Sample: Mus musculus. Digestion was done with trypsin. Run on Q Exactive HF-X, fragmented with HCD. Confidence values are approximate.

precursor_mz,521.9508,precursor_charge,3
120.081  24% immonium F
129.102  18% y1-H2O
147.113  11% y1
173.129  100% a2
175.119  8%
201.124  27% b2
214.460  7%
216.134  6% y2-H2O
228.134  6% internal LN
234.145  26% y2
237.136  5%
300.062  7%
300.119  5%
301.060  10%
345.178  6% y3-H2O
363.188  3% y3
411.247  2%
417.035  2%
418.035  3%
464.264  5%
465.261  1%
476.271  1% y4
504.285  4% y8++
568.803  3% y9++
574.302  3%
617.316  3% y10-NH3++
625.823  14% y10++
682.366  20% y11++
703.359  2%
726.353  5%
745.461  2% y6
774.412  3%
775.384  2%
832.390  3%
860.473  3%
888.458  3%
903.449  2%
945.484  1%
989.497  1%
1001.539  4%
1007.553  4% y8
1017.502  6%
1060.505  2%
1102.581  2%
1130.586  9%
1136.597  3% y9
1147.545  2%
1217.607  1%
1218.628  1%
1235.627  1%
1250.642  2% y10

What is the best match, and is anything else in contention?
{"SLLNEFDRIIESK": 0.99}
Likely also present: HVINFDLPSDIEEYVHR, 4+, precursor 521.51. Ions: 175.119 y1, 237.136 b2, 411.247 y3, 464.264 b4, 726.353 b6, 945.484 y7, 1060.505 y8, 1147.545 y9